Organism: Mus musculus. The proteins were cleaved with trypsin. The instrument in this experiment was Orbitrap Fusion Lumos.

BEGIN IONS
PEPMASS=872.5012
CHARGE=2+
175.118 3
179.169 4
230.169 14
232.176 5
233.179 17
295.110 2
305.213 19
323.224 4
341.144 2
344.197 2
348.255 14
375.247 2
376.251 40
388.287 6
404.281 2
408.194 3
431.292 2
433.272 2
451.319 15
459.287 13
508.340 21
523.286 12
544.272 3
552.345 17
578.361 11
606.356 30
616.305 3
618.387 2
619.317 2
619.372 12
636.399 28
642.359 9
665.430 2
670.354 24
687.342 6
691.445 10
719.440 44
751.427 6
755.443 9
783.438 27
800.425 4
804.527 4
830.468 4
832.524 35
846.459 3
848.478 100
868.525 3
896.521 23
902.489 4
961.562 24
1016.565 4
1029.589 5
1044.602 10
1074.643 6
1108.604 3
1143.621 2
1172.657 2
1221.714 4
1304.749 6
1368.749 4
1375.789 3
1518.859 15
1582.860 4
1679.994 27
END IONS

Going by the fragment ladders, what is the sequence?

From precursor m/z 872.5012 and charge 2+, the neutral mass comes to 1742.988 Da.

y series, read from the C-terminus, beginning at water plus a proton (19.018):
y1 451.319: +432.301 = K(+304.21)
y2 508.340: +57.021 = G
y3 636.399: +128.059 = Q
y4 751.427: +115.028 = D
y5 848.478: +97.051 = P
y6 961.562: +113.084 = L/I
y7 1074.643: +113.081 = L/I
y8 1221.714: +147.071 = F
y9 1368.749: +147.035 = M(+15.99)
Remainder from the last y ion to MH+: 375.25 = A with the terminal +304.21

b ions in order from the N-terminus, measured from a proton (1.007):
b1 376.251: +375.244 = A with the terminal +304.21
b2 523.286: +147.035 = M(+15.99)
b3 670.354: +147.068 = F
b4 783.438: +113.084 = L/I
b5 896.521: +113.083 = L/I
b7 1108.604: +212.083 = perhaps D + P (order unknown)
Between the last b ion and the whole peptide (MH+ - H2O): 617.38 = a stretch that the mass alone does not identify

Peptide: [TMTpro]-AM[Oxidation]FILPDQGK[TMTpro] | calculated mass: 1742.989 Da. These steps cannot tell L from I.

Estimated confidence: 0.99
Annotation: 295.110 [internal-M[Oxidation]F]; 305.213 [whole tag]; 341.144 [internal-PDQ]; 348.255 [a1+]; 376.251 [b1+]; 408.194 [internal-M[Oxidation]FI]; 451.319 [y1+]; 459.287 [b2-CH4SO+]; 508.340 [y2+]; 523.286 [b2+]; 606.356 [b3-CH4SO+]; 618.387 [y3-H2O+]; 619.372 [y3-NH3+]; 636.399 [y3+]; 642.359 [a3+]; 670.354 [b3+]; 719.440 [b4-CH4SO+]; 751.427 [y4+]; 755.443 [a4+]; 783.438 [b4+]; 830.468 [y5-H2O+]; 832.524 [b5-CH4SO+]; 848.478 [y5+]; 868.525 [a5+]; 896.521 [b5+]; 961.562 [y6+]; 1044.602 [b7-CH4SO+]; 1074.643 [y7+]; 1108.604 [b7+]; 1172.657 [b8-CH4SO+]; 1221.714 [y8+]; 1304.749 [y9-CH4SO+]; 1368.749 [y9+]